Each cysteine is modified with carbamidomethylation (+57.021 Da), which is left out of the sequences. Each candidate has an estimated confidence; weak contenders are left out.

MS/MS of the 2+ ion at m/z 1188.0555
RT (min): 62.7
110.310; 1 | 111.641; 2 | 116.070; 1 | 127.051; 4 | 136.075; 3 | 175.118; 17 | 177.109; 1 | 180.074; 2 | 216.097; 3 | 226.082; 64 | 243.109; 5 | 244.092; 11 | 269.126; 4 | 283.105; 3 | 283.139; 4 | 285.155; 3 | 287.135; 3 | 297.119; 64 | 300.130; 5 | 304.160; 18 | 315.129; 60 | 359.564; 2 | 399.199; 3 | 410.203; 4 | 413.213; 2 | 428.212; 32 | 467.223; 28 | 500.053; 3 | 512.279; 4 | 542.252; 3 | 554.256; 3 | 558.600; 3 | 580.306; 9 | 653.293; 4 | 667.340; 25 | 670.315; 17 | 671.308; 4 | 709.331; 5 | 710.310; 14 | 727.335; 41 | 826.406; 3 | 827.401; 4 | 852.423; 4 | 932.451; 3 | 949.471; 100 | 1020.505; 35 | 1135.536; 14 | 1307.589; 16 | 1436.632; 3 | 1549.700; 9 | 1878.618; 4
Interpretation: (ac)-GGSALNQGVLEGDDAPGQSLYER
Certainty: very high, 99%
Modifications: acetylation on the N-terminus
Formula: C99H155N29O39
Calculated monoisotopic mass: 2374.1037 Da
Precursor error: -3.1 ppm
Backbone bonds with an ion: 18 of 22
Source protein: Inactive peptidyl-prolyl cis-trans isomerase FKBP6 (FKBP6, O75344)
Position in protein: 2-24
Organism: Homo sapiens
Stretches of unproven order: G1-S3, G12-D13, G17-Q18
Identified fragments:
136.075 → imm. Y
175.118 → y1
216.097 → a3
226.082 → b3-H2O
243.109 → NQ internal
244.092 → b3
283.139 → PGQ internal
285.155 → QGV internal
287.135 → y2-NH3
297.119 → b4-H2O
300.130 → NQG internal
304.160 → y2
315.129 → b4
399.199 → NQGV internal
410.203 → b5-H2O
413.213 → LNQG internal
428.212 → b5
467.223 → y3
542.252 → b6
580.306 → y4
653.293 → b7-NH3
667.340 → y5
670.315 → b7
709.331 → b8-H2O
710.310 → b8-NH3
727.335 → b8
826.406 → b9
852.423 → y7
932.451 → y8-NH3
949.471 → y8
1020.505 → y9
1135.536 → y10
1307.589 → y12
1436.632 → y13
1549.700 → y14

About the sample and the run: Taxonomy: Homo sapiens. The proteins underwent trypsin digestion. Method used for fragmentation: HCD.